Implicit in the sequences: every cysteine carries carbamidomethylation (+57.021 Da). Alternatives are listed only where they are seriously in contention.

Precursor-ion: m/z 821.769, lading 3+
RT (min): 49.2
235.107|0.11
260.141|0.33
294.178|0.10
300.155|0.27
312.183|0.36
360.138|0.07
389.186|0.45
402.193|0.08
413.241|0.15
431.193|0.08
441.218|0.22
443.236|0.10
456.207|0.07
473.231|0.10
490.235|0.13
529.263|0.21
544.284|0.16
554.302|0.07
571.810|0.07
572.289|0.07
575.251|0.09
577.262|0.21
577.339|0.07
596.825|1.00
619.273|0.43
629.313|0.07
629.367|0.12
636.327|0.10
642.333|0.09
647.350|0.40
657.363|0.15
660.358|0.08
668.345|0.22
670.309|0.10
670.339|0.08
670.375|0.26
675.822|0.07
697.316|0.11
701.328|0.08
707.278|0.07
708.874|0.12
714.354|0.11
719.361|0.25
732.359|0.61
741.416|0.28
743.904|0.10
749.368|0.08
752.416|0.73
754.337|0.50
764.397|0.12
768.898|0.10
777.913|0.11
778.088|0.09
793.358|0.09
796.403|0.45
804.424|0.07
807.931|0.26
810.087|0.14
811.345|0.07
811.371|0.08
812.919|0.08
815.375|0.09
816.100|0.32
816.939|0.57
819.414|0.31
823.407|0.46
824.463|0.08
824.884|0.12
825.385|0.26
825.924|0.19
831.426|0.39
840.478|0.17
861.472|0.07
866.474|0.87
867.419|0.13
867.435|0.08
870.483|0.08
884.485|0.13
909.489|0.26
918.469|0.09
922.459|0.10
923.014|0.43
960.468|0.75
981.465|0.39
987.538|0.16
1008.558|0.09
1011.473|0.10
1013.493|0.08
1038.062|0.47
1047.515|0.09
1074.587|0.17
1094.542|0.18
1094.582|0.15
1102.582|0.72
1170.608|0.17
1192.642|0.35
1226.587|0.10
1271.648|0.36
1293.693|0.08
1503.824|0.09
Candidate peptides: {"MKETEIVEPLTPSVLQNLEHR": "99%"}
PTMs: none
Monoisotopic mass: 2462.2839 Da
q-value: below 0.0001
Neutral mass: 2462.285 Da
Order not shown by the fragments: P12-S13, H20-R21
Identified fragments: 260.141 -> b2 | 312.183 -> y2 | 360.138 -> internal ETE | 389.186 -> b3 | 441.218 -> y3 | 490.235 -> b4 | 529.263 -> b9²⁺ | 554.302 -> y4 | 596.825 -> y10²⁺ | 619.273 -> b5 | 636.327 -> b11²⁺ | 647.350 -> y11²⁺ | 668.345 -> y5 | 714.354 -> b6-H2O | 719.361 -> b13-H2O²⁺ | 732.359 -> b6 | 743.904 -> y13-NH3²⁺ | 752.416 -> y13²⁺ | 768.898 -> b14-H2O²⁺ | 777.913 -> b14²⁺ | 778.088 -> y20³⁺ | 796.403 -> y6 | 807.931 -> y14-H2O²⁺ | 816.100 -> p-NH3³⁺ | 816.939 -> y14²⁺ | 825.924 -> b15-NH3²⁺ | 831.426 -> b7 | 866.474 -> y15²⁺ | 909.489 -> y7 | 923.014 -> y16²⁺ | 960.468 -> b8 | 987.538 -> y17²⁺ | 1008.558 -> y8 | 1038.062 -> y18²⁺ | 1102.582 -> y19²⁺ | 1170.608 -> b10 | 1192.642 -> y10 | 1271.648 -> b11 | 1293.693 -> y11 | 1503.824 -> y13

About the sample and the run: The sample material stems from Arabidopsis thaliana. Recorded for this sample: extract: IgG bead affinity purification, in-gel tryptic digest. The proteins were cleaved with trypsin. What were the spectra measured on? maXis.